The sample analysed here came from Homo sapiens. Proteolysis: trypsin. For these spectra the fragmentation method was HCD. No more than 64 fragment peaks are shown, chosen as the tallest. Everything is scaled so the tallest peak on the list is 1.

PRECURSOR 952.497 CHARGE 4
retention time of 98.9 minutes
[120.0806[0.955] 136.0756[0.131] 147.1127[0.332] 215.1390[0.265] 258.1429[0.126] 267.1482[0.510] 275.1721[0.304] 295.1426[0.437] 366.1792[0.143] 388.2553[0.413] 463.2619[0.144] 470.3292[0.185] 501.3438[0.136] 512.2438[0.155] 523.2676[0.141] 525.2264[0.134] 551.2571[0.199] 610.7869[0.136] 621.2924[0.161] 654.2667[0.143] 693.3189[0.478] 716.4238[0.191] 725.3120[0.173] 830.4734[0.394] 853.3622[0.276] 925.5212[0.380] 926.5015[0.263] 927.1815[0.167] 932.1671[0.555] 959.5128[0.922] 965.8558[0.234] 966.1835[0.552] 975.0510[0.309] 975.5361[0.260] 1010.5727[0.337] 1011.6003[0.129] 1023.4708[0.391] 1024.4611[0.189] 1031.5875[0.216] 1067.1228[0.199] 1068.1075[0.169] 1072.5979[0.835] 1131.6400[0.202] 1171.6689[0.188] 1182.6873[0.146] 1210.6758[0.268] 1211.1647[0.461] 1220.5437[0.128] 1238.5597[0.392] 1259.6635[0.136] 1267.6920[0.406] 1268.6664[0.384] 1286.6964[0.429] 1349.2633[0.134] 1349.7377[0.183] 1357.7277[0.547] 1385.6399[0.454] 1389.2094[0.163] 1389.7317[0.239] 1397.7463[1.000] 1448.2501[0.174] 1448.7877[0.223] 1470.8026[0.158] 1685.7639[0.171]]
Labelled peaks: y24 2+ at 1397.7463 | Imm-F at 120.0806 | y24 3+ at 932.1671 | y25 3+ isotope at 966.1835 | a2 at 267.1482 | b2 at 295.1426 | y22 2+ at 1267.6920 | y15 2+ at 925.5212 | y9 at 1010.5727 | y1 at 147.1127 | y16 2+ at 975.0510 | y21 2+ at 1210.6758 | y25 3+ at 965.8558 | y17 2+ at 1031.5875 | y19 2+ at 1131.6400 | b5 at 551.2571 | y18 2+ at 1067.1228 | y4 at 470.3292 | y25 2+ at 1448.2501 | y24-NH3 2+ at 1389.2094 | b3 at 366.1792 | a5 at 523.2676 | Imm-Y at 136.0756
Peptide call: FFANAFTLTPYNGTEALVWLFHQKPESLNPLIK
Probability correct: 0.90
Other possibilities: none found
Formula: C183H268N42O47 | Cleavages seen: 15 of 32 | Protein: 3-keto-steroid reductase/17-beta-hydroxysteroid dehydrogenase 7 (HSD17B7, P56937) | Residues: 252-284 | Taxon: Homo sapiens | Measured neutral mass: 3805.959 Da